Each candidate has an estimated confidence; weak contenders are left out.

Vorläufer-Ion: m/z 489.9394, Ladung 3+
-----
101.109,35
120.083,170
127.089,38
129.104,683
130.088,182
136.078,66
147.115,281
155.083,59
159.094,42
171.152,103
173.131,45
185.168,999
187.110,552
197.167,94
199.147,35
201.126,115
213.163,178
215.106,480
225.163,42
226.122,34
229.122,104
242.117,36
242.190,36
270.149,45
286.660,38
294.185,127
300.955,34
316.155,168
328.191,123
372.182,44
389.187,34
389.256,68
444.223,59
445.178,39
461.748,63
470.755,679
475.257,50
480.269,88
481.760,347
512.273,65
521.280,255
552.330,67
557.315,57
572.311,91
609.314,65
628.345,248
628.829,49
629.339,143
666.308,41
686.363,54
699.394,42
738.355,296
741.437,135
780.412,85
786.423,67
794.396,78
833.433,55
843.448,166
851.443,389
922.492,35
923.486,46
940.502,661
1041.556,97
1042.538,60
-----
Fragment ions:
185.168  a2
129.104  y1-H2O
470.755  y8++
940.502  y8
187.110  DV-CO internal
215.106  DV internal
147.115  y1
521.280  y9++
130.088  y1-NH3
213.163  b2
120.083  imm. F
316.155  DVT internal
843.448  y7
328.191  b3
201.126  VT internal
229.122  ID internal
1041.556  y9
389.256  y3
786.423  y6
136.078  imm. Y
512.273  y9-H2O++
461.748  y8-H2O++
155.083  PG internal
173.131  VT-CO internal
699.394  y5
127.089  PG-CO internal
242.117  PGS internal
922.492  y8-H2O
101.109  imm. K
389.187  PGSF internal
First choice: VIDVTPGSFYNKK
Probability correct: 0.99
Chemical formula: C68H106N16O20
Calculated mass: 1466.7769 Da
Intensity explained: 67%
Bonds covered: 9 of 12
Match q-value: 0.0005
Species: Brochothrix thermosphacta
Measured neutral mass: 1466.796 Da

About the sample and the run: The sample: material: bacterial cells; medium: meat simulation medium; time: exponential growth phase. The proteins were cleaved with trypsin. Instrument and fragmentation method: Q Exactive HF-X, HCD.